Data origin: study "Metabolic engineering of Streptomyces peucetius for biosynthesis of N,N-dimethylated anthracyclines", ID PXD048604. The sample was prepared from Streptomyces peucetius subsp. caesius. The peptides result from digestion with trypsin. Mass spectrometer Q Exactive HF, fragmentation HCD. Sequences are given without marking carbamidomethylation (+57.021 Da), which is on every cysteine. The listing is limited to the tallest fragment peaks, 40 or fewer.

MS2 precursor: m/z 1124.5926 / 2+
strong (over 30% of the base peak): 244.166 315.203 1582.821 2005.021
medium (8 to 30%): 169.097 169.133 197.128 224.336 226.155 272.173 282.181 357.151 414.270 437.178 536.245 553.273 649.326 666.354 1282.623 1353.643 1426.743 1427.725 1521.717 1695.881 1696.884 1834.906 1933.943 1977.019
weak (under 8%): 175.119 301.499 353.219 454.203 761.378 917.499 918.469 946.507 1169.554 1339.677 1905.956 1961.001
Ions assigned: nothing assigned
Best candidate: unidentified